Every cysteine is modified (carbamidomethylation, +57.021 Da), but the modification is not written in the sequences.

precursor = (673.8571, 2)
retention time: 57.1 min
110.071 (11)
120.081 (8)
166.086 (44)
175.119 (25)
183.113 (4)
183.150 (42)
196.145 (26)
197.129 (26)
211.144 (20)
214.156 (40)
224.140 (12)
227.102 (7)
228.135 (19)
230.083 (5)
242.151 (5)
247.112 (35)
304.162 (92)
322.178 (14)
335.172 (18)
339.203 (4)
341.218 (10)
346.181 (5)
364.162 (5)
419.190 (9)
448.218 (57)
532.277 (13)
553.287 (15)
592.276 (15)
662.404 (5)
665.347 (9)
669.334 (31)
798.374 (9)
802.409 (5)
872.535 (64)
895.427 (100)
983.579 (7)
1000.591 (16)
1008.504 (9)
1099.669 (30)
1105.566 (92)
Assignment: QLPLPEHIDER - secure
Modifications: none | Theoretical neutral mass: 1345.6990 Da | Source protein: Bifunctional methylenetetrahydrofolate dehydrogenase/cyclohydrolase, mitochondrial (MTHFD2, P13995) | Position in protein: 132-142 | Measured neutral mass: 1345.700 Da
Matched peaks: y1 +R at 175.119, y2 +E at 304.162, y3 +D at 419.190, y4 +I at 532.277, y5 +H at 669.334, y5 2+ at 335.172, y6 +E at 798.374, y7 +P at 895.427, y7 2+ at 448.218, y8 +L at 1008.504, y9 +P at 1105.566, y9 2+ at 553.287, b2 +QL at 242.151, b3 +P at 339.203, b2-H2O at 224.140, b3-NH3 at 322.178, a2 at 214.156, precursor-NH3 2+ at 665.347, internal LP-CO at 183.150, internal LP at 211.144, internal PE at 227.102, internal PEH at 364.162, internal PEHID at 592.276, imm. H at 110.071

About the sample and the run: Sampled organism(s): Homo sapiens. Fragmentation: HCD.